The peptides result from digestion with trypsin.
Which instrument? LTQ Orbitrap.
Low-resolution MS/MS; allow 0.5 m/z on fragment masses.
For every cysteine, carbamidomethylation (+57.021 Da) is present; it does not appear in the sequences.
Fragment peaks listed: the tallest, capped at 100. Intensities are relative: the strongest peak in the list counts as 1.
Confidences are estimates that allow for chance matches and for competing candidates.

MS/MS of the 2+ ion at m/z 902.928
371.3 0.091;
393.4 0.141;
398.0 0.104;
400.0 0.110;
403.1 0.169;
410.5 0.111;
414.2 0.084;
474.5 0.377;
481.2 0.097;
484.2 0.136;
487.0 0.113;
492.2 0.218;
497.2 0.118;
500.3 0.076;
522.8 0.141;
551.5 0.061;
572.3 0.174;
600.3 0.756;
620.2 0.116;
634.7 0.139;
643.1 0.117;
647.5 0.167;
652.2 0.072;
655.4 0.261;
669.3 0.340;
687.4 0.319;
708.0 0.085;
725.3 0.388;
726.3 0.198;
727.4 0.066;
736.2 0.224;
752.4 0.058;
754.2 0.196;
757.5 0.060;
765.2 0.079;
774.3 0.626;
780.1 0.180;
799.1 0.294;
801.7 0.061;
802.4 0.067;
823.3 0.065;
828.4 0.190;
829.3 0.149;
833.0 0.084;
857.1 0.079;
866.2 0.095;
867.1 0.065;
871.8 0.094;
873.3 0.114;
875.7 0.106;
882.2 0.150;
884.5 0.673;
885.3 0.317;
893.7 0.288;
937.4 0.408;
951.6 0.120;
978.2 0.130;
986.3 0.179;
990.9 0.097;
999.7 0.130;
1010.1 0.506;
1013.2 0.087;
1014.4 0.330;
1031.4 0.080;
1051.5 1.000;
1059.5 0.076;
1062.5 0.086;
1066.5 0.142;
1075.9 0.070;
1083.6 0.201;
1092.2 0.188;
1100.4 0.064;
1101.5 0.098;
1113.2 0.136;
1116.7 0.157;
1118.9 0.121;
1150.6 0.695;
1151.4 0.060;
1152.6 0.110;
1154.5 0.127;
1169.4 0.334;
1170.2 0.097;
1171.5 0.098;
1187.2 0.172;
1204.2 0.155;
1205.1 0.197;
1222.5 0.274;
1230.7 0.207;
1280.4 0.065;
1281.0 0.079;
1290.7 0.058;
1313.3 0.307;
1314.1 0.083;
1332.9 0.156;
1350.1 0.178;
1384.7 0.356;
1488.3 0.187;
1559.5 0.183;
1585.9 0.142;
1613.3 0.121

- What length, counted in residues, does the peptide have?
  The peptide is 17 residues long.

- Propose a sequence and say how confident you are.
  SLGYAYVNYSSPADAAR
Reliability: very high
Other candidates: none

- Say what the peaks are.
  [(403.1, "b4-H2O"), (414.2, "y4-H2O"), (492.2, "b5"), (600.3, "y6"), (655.4, "b6"), (687.4, "y7"), (757.5, "y8-NH3"), (774.3, "y8"), (937.4, "y9"), (1031.4, "b9"), (1051.5, "y10"), (1100.4, "b10-H2O"), (1101.5, "b10-NH3"), (1150.6, "y11"), (1384.7, "y13")]

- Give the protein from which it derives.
  Polyadenylate-binding protein (Os09g0115400, Q6YYV1), residues 80 to 96.

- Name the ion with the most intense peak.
  At m/z 1051.5: y10, corresponding to the last 10 residues (NYSSPADAAR), charge 1+.